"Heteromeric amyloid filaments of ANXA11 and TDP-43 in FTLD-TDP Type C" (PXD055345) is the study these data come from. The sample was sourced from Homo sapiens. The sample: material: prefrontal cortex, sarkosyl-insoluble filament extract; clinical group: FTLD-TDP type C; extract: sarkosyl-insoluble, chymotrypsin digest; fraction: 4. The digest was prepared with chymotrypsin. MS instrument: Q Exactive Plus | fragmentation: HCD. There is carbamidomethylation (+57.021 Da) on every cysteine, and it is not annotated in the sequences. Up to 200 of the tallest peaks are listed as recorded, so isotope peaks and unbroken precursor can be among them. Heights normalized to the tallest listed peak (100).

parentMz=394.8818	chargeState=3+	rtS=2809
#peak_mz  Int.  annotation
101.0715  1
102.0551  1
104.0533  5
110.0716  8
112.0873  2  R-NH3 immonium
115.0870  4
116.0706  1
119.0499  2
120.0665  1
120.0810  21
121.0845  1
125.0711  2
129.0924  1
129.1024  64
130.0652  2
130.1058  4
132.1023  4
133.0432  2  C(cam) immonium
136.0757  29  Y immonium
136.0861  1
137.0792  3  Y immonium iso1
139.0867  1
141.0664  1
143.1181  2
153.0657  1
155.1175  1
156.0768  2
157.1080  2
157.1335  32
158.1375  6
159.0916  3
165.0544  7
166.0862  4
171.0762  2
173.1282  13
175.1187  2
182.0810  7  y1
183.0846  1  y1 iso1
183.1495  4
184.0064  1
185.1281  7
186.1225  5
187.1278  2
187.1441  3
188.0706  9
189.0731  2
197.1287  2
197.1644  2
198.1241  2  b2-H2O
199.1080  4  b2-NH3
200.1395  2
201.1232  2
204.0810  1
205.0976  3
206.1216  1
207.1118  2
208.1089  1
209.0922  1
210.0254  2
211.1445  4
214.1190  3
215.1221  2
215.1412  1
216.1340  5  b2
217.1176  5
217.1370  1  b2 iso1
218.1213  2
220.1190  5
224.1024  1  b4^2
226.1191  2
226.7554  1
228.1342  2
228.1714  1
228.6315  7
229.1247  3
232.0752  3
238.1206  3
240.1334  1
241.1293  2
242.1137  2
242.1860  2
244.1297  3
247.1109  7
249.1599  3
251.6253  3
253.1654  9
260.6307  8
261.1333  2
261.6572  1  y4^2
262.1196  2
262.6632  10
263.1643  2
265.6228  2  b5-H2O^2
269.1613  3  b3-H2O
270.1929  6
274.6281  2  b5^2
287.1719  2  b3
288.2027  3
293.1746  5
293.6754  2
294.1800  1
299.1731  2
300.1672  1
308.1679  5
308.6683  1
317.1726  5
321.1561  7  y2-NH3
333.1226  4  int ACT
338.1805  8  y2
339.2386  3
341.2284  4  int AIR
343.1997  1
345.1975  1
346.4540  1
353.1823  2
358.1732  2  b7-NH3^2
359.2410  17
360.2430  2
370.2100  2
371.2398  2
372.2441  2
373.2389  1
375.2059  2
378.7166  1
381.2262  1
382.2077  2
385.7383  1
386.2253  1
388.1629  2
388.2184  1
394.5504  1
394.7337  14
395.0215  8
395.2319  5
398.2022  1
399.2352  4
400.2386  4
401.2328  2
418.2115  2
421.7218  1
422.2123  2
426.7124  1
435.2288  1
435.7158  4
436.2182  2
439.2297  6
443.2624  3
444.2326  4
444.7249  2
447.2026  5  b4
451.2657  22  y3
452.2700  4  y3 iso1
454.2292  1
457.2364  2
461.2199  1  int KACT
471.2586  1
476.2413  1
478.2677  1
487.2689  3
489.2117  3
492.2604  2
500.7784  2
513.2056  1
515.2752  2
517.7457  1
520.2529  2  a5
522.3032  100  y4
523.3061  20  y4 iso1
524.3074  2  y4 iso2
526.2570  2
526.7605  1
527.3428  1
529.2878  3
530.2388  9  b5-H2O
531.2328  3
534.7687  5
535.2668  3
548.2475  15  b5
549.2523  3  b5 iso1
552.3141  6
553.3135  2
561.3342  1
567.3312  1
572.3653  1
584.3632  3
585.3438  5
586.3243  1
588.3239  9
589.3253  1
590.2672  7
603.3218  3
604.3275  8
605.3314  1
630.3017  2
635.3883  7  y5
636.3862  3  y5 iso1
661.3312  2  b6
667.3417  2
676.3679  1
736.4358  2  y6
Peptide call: SKACTIAIRY - 99%
Modified residues: only the fixed ones
Elemental formula: C51H87N15O15S
Error: +0.8 ppm
Matched intensity: 33%
Source protein: Peroxisomal acyl-coenzyme A oxidase 1 (ACOX1, Q15067)
Position in protein: 294-303
Protein's organism: Homo sapiens
Observed mass: 1181.624 Da
Order not shown by the fragments: S1-K2